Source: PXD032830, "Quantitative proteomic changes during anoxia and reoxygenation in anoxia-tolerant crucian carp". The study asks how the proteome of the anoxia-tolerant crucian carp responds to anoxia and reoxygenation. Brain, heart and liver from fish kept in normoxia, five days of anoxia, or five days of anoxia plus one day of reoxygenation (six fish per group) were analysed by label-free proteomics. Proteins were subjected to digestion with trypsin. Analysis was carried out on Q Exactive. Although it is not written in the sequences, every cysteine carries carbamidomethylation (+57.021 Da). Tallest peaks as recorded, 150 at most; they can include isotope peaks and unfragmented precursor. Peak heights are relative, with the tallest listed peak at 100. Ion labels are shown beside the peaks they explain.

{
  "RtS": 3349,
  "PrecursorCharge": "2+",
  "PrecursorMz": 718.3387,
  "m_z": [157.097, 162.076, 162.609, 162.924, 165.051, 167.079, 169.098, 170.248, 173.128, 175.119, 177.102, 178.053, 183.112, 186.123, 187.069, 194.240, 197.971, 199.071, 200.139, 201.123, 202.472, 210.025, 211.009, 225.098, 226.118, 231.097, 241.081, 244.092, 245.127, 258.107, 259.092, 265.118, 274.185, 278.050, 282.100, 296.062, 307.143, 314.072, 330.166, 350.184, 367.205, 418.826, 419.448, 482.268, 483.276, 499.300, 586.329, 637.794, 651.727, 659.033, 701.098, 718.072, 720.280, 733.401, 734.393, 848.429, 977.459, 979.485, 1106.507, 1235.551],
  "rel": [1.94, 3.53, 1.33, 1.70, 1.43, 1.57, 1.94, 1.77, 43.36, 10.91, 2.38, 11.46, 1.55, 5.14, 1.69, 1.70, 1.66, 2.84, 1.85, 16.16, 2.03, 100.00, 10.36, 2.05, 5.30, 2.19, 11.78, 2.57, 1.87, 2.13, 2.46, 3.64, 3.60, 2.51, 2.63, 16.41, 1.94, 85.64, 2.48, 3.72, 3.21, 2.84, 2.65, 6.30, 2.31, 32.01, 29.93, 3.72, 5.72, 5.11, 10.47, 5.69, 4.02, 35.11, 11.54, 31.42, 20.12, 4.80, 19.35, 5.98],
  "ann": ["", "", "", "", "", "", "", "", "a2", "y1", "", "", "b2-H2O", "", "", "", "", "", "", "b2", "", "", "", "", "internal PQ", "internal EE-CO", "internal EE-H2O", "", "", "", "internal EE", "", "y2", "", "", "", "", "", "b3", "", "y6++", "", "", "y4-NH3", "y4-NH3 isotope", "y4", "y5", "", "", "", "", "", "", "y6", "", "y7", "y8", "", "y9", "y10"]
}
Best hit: SLEEEDFSPQVR - very strong
Mods: none | Calculated monoisotopic mass: 1434.6627 Da | Cleavages seen: 9 of 11 | Measured neutral mass: 1434.663 Da